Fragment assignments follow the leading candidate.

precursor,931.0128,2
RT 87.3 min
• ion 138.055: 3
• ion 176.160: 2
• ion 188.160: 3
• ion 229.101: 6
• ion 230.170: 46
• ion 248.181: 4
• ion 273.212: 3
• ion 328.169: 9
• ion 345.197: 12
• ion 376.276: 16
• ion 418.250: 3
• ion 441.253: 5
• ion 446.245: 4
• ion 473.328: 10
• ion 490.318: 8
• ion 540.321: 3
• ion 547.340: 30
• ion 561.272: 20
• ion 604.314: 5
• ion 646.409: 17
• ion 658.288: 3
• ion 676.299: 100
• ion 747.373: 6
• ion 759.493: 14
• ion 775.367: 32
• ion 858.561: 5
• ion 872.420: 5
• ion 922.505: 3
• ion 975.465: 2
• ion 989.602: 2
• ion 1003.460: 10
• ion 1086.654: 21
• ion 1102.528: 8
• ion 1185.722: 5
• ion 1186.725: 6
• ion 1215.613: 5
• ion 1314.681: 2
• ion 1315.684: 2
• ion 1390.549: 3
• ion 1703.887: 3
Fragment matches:
- 376.276: y1 +K[+229.1629]
- 490.318: y2 +N
- 547.340: y3 +G
- 646.409: y4 +V
- 759.493: y5 +L
- 858.561: y6 +V
- 989.602: y7 +M
- 1086.654: y8 +P
- 1185.722: y9 +V
- 345.197: b1 +[+229.1629]-D
- 446.245: b2 +T
- 561.272: b3 +D
- 676.299: b4 +D
- 775.367: b5 +V
- 872.420: b6 +P
- 1003.460: b7 +M
- 1102.528: b8 +V
- 1215.613: b9 +L
- 1314.681: b10 +V
- 658.288: b4-H2O
- 418.250: a2
- 747.373: a5
- 975.465: a7
- 922.505: precursor-NH3++
- 229.101: int. PM
- 328.169: int. VPM
- 441.253: int. PMVL
- 540.321: int. PMVLV
- 230.170: intact tag
- 1186.725: y9 13C
- 1315.684: b10 13C
Match: [+229.1629]-DTDDVPMVLVGNK[+229.1629]
Est. probability: 99%
Next best: nothing close
Modifications: a TMT 6/10/11-plex tag on the N-terminus and a TMT 6/10/11-plex tag on K13; Calculated mass: 1860.0068 Da; Precursor error: +2.3 ppm; Intensity explained: 92%; Bonds covered: 12 of 12; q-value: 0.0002; Source protein: Ras-related protein Rap1 (Rap1, P08645); Position in protein: 105-117; Organism: Drosophila melanogaster

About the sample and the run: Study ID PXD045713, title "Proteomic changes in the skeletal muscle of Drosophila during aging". Sample origin: Drosophila melanogaster. The proteins were cleaved with trypsin. Peptides were fragmented with HCD and the spectra were recorded on Orbitrap Fusion.